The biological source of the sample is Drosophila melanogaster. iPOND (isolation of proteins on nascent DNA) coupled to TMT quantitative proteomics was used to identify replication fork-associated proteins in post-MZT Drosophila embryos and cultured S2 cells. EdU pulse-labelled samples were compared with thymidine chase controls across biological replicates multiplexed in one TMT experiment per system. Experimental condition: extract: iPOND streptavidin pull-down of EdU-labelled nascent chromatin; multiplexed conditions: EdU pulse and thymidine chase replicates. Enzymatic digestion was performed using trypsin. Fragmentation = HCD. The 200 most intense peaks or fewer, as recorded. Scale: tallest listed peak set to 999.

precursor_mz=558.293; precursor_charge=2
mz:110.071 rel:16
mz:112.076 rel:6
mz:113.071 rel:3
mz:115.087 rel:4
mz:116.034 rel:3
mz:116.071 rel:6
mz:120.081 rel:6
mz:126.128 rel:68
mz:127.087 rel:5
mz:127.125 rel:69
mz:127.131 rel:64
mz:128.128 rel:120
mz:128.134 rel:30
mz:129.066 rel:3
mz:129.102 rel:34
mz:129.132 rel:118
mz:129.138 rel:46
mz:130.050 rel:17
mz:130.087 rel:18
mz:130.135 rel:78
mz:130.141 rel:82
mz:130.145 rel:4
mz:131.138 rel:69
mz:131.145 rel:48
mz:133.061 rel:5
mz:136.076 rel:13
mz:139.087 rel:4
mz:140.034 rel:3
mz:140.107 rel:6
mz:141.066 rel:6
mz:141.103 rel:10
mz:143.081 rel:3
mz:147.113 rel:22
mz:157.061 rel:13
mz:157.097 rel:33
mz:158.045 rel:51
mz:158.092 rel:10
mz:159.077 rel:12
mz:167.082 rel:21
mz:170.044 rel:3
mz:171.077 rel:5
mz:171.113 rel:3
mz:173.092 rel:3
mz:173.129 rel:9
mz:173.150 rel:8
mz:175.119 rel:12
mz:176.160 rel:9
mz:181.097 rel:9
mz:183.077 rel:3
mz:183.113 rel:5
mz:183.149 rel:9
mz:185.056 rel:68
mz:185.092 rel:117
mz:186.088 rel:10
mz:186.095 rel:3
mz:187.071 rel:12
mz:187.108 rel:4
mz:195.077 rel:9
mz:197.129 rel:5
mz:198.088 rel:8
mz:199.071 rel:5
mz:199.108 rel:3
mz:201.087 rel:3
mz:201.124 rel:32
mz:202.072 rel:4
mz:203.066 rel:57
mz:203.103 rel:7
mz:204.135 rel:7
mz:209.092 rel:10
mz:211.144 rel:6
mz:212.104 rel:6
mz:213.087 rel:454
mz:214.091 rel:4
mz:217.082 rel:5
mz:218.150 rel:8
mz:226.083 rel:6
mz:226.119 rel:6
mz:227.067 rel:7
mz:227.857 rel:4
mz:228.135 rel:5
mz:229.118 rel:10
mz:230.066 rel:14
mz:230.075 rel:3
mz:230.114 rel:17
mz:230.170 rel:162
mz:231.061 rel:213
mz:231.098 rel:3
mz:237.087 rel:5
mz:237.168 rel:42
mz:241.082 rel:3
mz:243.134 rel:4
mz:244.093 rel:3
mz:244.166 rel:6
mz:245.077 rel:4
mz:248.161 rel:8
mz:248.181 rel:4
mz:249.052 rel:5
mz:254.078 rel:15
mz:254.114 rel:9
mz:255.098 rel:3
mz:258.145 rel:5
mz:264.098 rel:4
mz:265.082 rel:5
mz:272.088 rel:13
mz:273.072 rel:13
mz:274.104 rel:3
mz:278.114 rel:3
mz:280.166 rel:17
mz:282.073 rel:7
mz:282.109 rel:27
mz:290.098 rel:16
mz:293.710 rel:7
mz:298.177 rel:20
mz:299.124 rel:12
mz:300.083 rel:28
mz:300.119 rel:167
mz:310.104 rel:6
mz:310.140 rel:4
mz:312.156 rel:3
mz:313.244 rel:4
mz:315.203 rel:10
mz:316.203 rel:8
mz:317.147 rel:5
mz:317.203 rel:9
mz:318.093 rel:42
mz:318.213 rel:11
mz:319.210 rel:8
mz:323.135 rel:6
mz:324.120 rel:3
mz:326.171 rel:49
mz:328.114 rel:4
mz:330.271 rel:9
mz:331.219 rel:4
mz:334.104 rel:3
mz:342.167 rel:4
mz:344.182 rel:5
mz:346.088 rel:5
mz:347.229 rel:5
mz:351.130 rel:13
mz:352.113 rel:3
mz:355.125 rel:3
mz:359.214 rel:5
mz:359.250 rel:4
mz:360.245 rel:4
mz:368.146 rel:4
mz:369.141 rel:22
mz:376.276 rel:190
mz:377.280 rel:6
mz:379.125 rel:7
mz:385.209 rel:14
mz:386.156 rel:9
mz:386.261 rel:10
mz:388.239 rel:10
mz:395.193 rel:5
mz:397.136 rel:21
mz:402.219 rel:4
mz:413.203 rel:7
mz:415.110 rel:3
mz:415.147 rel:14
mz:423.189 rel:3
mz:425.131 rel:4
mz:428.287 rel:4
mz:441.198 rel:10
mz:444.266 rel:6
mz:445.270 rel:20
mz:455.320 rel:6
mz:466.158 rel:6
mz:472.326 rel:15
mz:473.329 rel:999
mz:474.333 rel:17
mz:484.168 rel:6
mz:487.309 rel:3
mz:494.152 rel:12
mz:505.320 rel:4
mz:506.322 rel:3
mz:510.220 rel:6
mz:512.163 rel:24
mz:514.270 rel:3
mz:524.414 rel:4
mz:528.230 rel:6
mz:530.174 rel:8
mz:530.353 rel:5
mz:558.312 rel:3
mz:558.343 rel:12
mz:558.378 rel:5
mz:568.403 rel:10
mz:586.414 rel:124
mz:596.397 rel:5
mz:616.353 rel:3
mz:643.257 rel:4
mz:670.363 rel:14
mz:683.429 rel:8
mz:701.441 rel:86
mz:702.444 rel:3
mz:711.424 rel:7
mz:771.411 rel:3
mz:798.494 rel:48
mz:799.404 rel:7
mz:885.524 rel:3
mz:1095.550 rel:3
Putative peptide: DDSPDLPK[+229.1629]
Match probability: 99%
Elemental formula: C45[13C]4H79N10[15N]O18; Calculated mass: 1114.5709 Da; Share of listed intensity explained: 76%; Cleavages seen: 6 of 7; Source protein: Albumin (ALB, P02769); Protein positions: 131-138; Precursor neutral mass: 1114.571 Da
Peak identities: 376.276 -> y1 | 473.329 -> y2 | 586.414 -> y3 | 701.441 -> y4 | 798.494 -> y5 | 885.524 -> y6 | 231.061 -> b2 | 318.093 -> b3 | 415.147 -> b4 | 530.174 -> b5 | 643.257 -> b6 | 359.250 -> y1-NH3 | 455.320 -> y2-H2O | 568.403 -> y3-H2O | 683.429 -> y4-H2O | 300.083 -> b3-H2O | 397.136 -> b4-H2O | 512.163 -> b5-H2O | 203.066 -> a2 | 290.098 -> a3 | 157.097 -> internal SP-CO | 167.082 -> internal SP-H2O | 183.149 -> internal LP-CO | 185.092 -> internal SP | 201.124 -> internal DL-CO | 211.144 -> internal LP | 213.087 -> internal PD | 229.118 -> internal DL | 282.109 -> internal DSP-H2O | 300.119 -> internal DSP | 326.171 -> internal PDL | 413.203 -> internal SPDL | 230.170 -> intact tag | 126.128 -> reporter ion | 127.125 -> reporter ion | 127.131 -> reporter ion | 128.128 -> reporter ion | 128.134 -> reporter ion | 129.132 -> reporter ion | 129.138 -> reporter ion | 130.135 -> reporter ion | 130.141 -> reporter ion | 130.145 -> reporter ion | 131.138 -> reporter ion | 131.145 -> reporter ion | 186.095 -> internal SP isotope | 214.091 -> internal PD isotope | 377.280 -> y1 isotope | 474.333 -> y2 isotope | 702.444 -> y4 isotope